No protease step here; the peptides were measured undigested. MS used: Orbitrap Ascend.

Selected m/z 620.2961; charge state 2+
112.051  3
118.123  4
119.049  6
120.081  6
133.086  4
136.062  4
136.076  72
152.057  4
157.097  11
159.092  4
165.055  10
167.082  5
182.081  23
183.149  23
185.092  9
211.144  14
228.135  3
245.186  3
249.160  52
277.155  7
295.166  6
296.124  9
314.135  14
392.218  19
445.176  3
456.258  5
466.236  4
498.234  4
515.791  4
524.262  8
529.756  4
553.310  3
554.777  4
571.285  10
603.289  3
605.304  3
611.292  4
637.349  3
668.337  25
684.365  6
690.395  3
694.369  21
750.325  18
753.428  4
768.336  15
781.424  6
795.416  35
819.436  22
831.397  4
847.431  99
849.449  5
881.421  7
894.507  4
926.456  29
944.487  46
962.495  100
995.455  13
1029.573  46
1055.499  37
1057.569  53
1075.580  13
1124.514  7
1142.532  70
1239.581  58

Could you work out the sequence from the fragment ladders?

The precursor at m/z 620.2961 with charge 2+ has a neutral mass of 1238.578 Da.

The y series is read from the C-terminus and starts from water plus a proton (19.018):
y1 182.081: +163.063 = Y
y3 524.262: +342.181 = possibly R + W
y4 637.349: +113.087 = L/I
y5 694.369: +57.020 = G
y6 795.416: +101.047 = T
y7 926.456: +131.040 = M
y8 1055.499: +129.043 = E
y9 1142.532: +87.033 = S
Delta mass, final y ion to intact peptide (MH+): 97.05 = P

Series: b; read from: N-terminus; start: a proton (1.007):
b2 185.092: +184.085 = possibly P + S
b3 314.135: +129.043 = E
b4 445.176: +131.041 = M

From these steps alone: PSEMTGL[342.181 Da]Y. Mass does not tell L from I, so L stands for either.

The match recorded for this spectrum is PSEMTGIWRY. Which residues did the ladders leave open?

342.181 = WR (calculated 342.180)
The whole peptide comes to 1238.575 Da, against 1238.578 measured.

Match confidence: confident, 99%
Explained peaks:
imm Y 136.08
y9 1142.53
precursor 1239.58
y8 1055.50
y6 795.42
y7 926.46
y1 182.08
y5 694.37
b3 314.14
a2 157.10
b2 185.09
b3-H2O 296.12
y3 524.26
y9-H2O 1124.51
b2-H2O 167.08
imm W 159.09
precursor-H2O++ 611.29
b9++ 529.76
y4 637.35
b4 445.18